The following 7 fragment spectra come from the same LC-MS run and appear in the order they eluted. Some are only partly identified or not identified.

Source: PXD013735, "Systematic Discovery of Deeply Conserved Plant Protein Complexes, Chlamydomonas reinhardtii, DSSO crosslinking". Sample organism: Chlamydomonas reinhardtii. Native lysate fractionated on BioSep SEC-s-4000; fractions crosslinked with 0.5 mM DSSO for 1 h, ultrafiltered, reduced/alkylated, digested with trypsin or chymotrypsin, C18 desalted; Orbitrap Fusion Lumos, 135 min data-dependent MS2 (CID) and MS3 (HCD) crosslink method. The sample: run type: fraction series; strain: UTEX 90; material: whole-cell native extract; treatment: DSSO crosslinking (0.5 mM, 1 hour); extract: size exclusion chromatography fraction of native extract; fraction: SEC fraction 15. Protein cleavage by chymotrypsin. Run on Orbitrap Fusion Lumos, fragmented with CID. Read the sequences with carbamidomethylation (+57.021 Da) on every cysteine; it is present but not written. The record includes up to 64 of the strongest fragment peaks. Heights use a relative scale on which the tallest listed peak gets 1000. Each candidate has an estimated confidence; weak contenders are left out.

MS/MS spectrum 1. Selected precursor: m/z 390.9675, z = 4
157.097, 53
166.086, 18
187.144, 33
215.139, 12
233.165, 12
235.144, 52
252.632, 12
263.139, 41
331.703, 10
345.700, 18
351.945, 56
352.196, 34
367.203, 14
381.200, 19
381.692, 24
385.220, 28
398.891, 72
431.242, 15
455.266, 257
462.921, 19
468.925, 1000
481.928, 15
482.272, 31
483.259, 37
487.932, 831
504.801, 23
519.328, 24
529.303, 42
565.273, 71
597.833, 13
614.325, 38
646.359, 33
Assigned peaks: 529.30 y9 2+, 597.83 y10 2+ +H, 398.89 y10 3+, 646.36 y11 2+ +P, 431.24 y11 3+, 468.93 y12 3+ +P[+15.9949], 351.95 y12 4+, 487.93 y13 3+ +G, 157.10 b2 +VG, 252.63 b5 2+ +P[+15.9949]PH, 385.22 internal-VER, 352.20 y12 4+ 13C
Putative peptide: VGP[+15.9949]PHGIQVERDKL 0.35; else VGPP[+15.9949]HGIQVERDKL 0.05; else none of these 0.60
Too few site-determining ions to place the modification firmly.

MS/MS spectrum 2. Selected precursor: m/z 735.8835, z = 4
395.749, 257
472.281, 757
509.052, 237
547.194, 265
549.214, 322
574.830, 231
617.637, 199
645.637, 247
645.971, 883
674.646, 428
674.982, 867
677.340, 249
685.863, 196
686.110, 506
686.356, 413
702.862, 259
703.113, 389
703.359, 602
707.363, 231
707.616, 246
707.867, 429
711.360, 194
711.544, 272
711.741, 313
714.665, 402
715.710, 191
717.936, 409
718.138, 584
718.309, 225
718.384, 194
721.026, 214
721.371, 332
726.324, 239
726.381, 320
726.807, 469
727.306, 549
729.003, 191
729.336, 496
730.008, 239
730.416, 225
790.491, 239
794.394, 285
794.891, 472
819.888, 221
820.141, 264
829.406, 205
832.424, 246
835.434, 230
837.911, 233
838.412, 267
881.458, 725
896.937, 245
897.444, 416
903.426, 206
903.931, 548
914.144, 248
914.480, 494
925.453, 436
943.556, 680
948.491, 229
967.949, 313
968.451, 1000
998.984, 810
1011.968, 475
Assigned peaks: 943.56 y9, 472.28 y9 2+, 835.43 y23 3+, 914.14 y25 3+ +VH, 685.86 y25 4+, 832.42 b15 2+, 896.94 b16 2+ +E, 925.45 b17 2+ +G, 998.98 b18 2+ +F, 686.11 y25 4+ 13C, 686.36 y25 4+ 13C2, 897.44 b16 2+ 13C, 914.48 y25 3+ 13C
Putative peptide: AQVHNECKRGDIVGVEGFPGKSKKGEL at M+1 0.60; else none of these 0.40

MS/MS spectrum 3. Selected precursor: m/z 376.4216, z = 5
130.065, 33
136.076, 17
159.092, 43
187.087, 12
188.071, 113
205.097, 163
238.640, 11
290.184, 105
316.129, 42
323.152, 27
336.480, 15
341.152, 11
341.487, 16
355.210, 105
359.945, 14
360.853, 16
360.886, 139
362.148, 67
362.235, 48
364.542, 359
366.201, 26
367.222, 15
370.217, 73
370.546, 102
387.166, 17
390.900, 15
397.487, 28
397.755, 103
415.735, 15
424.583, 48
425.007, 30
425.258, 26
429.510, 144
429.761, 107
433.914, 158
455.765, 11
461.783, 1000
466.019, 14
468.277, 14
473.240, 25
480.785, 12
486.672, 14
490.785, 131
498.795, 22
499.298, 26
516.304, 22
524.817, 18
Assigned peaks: 290.18 y4 2+, 524.82 y8 2+, 468.28 y12 3+, 238.64 b3 2+ +RYR, 366.20 b6 2+ +PGT, 415.74 b7 2+ +V, 390.90 b10 3+ +ALR, 433.91 b11 3+ +E, 480.79 y7-NH3 2+, 516.30 y8-NH3 2+, 498.80 b9-H2O 2+, 136.08 immonium Y, 499.30 b9-H2O 2+ 13C
Putative peptide: RYRPGTVALREIRKY 0.40; else none of these 0.60

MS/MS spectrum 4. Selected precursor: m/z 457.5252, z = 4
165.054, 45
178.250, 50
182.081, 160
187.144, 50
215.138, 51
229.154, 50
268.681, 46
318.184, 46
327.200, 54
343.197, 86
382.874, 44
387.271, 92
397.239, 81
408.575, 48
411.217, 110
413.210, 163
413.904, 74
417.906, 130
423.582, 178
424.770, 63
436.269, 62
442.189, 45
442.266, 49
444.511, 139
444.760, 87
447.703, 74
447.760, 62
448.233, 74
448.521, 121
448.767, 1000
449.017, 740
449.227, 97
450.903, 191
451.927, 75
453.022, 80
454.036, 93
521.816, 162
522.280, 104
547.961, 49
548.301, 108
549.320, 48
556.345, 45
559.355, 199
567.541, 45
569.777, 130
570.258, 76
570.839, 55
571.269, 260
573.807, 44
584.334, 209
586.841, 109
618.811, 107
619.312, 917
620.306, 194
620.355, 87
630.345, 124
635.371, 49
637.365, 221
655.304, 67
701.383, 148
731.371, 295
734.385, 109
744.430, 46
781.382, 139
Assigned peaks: 387.27 y3 +VRL, 559.36 y5 +TA, 586.84 y10 2+, 637.37 y11 2+ +T, 343.20 b9 3+, 570.84 b10 2+ +I, 423.58 b11 3+ +Q, 268.68 b5-H2O 2+, 453.02 precursor-H2O 4+
Putative peptide: KKPTVTSREIQTAVRL 0.90
Formula: C79H143N25O24; Calculated monoisotopic mass: 1826.0738 Da; Bonds covered: 6 of 15; Termini: one end was not made by the enzyme

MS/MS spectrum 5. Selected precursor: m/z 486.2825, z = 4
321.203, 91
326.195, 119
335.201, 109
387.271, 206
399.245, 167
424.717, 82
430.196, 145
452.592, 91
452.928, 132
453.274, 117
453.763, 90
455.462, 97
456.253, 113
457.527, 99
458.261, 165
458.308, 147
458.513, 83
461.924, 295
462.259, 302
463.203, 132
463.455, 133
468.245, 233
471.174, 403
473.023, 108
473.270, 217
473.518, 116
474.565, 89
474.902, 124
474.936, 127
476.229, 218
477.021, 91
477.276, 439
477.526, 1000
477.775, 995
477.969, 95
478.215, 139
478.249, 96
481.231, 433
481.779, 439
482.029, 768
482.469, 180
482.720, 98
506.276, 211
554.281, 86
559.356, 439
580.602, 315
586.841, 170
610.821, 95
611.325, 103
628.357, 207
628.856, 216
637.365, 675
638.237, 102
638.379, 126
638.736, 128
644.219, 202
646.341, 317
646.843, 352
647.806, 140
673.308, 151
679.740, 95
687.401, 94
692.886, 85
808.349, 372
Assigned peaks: 387.27 y3 +VRL, 458.31 y4 +A, 559.36 y5 +T, 586.84 y10 2+, 637.37 y11 2+ +T, 457.53 y16 4+, 335.20 b6 2+, 628.36 b11 2+, 461.92 b12 3+ +Q, 628.86 y11-NH3 2+, 326.20 b6-H2O 2+, 481.78 precursor-H2O 4+, 482.03 precursor-NH3 4+, 462.26 b12 3+ 13C
Putative peptide: N[+0.9840]KKPTVTSREIQTAVRL 0.85; else none of these 0.15
Formula: C83H148N26O27; Calculated monoisotopic mass: 1941.1007 Da; Bonds covered: 7 of 16

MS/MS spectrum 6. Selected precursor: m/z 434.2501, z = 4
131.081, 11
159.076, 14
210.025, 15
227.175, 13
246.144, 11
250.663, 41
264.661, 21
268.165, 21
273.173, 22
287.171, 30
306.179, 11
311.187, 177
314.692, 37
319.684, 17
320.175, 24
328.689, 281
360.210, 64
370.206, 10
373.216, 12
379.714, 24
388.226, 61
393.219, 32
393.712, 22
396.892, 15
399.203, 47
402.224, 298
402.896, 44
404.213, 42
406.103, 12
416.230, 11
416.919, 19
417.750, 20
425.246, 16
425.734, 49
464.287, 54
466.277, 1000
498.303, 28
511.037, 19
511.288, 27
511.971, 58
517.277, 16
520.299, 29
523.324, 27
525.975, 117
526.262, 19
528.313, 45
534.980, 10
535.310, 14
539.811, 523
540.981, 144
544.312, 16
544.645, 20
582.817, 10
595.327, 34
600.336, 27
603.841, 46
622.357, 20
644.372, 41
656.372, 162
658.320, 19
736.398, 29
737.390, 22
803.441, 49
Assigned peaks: 417.75 y7 2+, 466.28 y8 2+ +P, 311.19 y8 3+, 539.81 y9 2+ +F, 360.21 y9 3+, 603.84 y10 2+ +Q, 402.90 y10 3+, 525.98 y14 3+, 159.08 b2 +SA, 287.17 b3 +K, 528.31 b6 +AGL, 264.66 b6 2+, 656.37 b7 +Q, 328.69 b7 2+, 803.44 b8 +F, 402.22 b8 2+, 595.33 y10-NH3 2+, 511.29 b6-NH3, 319.68 b7-H2O 2+, 320.18 b7-NH3 2+, 393.22 b8-H2O 2+, 393.71 b8-NH3 2+, 131.08 a2, 370.21 internal-AGLQ
Putative peptide: SAKAGLQFPVGRIARY 0.90
Formula: C79H128N24O20; Calculated monoisotopic mass: 1732.9737 Da; Bonds covered: 6 of 15; Termini: one end was not made by the enzyme

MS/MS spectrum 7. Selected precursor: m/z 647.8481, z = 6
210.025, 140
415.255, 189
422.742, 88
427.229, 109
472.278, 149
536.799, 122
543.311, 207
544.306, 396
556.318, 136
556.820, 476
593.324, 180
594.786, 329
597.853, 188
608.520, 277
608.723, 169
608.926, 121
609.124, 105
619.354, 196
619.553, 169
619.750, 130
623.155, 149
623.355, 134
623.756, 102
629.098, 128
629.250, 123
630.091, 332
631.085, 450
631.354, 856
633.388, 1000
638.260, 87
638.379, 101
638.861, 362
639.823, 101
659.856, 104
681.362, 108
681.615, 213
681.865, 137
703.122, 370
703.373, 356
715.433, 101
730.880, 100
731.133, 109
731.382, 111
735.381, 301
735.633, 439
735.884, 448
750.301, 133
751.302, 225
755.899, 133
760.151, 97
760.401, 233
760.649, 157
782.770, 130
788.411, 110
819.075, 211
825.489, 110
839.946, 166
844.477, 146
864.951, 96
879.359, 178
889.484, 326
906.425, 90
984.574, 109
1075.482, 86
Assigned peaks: -
Putative peptide: unassigned